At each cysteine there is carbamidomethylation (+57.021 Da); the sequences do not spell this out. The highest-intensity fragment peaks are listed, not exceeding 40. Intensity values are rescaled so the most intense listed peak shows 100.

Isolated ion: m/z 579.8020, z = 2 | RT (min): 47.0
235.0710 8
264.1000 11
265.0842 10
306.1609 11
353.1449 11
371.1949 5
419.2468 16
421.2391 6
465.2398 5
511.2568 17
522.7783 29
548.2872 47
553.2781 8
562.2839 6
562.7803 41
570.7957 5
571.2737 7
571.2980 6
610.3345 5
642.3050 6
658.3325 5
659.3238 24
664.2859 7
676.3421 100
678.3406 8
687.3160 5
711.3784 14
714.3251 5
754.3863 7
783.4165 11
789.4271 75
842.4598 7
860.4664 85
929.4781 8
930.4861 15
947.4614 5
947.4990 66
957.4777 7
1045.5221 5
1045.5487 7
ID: NPSALQELMR
Chance of being right: 99%
Elemental formula: C48H83N15O16S
Calculated mass: 1157.5863 Da
Intensity explained: 72%
Bond coverage: 8 of 9
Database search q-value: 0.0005
Precursor neutral mass: 1157.589 Da
Order not shown by the fragments: M9-R10
Fragment ions:
y2 306.1609
b4-NH3 353.1449
internal LQE 371.1949
y3 419.2468
b5-H2O 465.2398
y9 2+ 522.7783
y4 548.2872
p-H2O 2+ 570.7957
p-H2O 2+ isotope 571.2980
y5-H2O 658.3325
y5-NH3 659.3238
y5 676.3421
y6 789.4271
y7-H2O 842.4598
y7 860.4664
y8-H2O 929.4781
y8-NH3 930.4861
y8 947.4990

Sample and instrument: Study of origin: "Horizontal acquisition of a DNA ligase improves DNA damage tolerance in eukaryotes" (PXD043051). The analysed material came from Adineta vaga. Sample details: material: whole animal soluble protein extract. For digestion, trypsin was used. Note that the instrument was timsTOF Pro.